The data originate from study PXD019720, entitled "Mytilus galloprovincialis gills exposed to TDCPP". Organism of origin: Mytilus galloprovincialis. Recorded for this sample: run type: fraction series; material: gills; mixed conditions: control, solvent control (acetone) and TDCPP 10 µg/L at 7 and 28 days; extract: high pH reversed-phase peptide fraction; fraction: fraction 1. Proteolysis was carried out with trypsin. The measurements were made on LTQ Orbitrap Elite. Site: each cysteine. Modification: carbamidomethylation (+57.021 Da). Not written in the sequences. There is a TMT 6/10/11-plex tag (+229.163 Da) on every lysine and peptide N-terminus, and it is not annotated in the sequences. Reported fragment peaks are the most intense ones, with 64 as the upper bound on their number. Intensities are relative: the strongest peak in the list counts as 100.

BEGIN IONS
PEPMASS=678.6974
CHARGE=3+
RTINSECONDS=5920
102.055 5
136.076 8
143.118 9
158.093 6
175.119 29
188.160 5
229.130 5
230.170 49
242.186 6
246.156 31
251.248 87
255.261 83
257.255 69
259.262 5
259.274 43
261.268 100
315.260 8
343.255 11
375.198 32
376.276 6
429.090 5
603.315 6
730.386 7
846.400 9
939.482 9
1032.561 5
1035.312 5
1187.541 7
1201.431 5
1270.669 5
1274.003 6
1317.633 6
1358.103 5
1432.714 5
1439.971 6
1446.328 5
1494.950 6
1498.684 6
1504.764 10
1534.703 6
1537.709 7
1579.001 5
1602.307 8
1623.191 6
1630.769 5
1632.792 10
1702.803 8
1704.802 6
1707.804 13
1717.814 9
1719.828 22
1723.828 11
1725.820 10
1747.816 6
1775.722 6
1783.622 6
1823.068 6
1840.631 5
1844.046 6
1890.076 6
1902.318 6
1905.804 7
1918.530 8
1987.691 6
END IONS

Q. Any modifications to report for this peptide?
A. None.

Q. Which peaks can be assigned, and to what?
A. 175.119 = y1 +R, 246.156 = y2 +A, 375.198 = y3 +E, 603.315 = y5 +LD, 846.400 = y7 +NE, 343.255 = b1 +I, 730.386 = b4 +EEE, 158.093 = y1-NH3, 229.130 = y2-NH3, 315.260 = a1, 102.055 = imm(E), 230.170 = whole tag

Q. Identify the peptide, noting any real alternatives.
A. {"IEEETKNELDEAR": "high"}

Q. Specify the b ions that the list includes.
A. b1 and b4.